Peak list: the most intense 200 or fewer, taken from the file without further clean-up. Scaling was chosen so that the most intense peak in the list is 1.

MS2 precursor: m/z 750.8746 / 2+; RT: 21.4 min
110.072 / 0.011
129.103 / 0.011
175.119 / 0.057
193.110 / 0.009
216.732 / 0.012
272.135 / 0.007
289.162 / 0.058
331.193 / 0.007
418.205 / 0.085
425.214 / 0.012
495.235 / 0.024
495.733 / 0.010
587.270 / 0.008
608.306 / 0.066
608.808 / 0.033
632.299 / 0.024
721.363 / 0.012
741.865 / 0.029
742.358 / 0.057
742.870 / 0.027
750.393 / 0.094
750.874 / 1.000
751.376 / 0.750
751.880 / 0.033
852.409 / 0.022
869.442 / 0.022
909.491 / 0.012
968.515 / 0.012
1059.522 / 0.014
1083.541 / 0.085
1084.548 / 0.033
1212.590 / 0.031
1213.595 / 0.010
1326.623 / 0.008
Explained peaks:
* 175.12 = y1+
* 272.14 = y2-NH3+
* 289.16 = y2+
* 418.21 = y3+
* 425.21 = b4-NH3+
* 608.31 = y10++
* 608.81 = y10++ isotope
* 632.30 = y5+
* 741.87 = prec-H2O++
* 742.36 = prec-NH3++
* 750.87 = prec++
* 751.38 = prec++ isotope
* 751.88 = prec++ 2nd isotope
* 869.44 = b8+
* 968.52 = b9+
* 1083.54 = b10+
* 1084.55 = b10+ isotope
* 1212.59 = b11+
* 1213.60 = b11+ isotope
* 1326.62 = b12+
Sequence: LGDRVQAEVDENR
Confidence in the match: secure
PTMs: none
Chemical formula: C60H101N21O24
Monoisotopic mass: 1499.7328 Da
Precursor error: +1.2 ppm
Matched intensity: 90%
From protein: Alanine--tRNA ligase (alaS, Q0RF65)
Organism: Frankia alni
Neutral mass: 1499.735 Da
Order not fixed by the main ion series: L1-D3, R4-E8

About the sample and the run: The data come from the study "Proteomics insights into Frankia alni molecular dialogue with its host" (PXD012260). The sample under study is from Frankia alni ACN14a. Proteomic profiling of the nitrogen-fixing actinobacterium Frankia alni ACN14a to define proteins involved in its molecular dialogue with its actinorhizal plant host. The peptides result from digestion with trypsin. For these measurements the instrument was Q Exactive.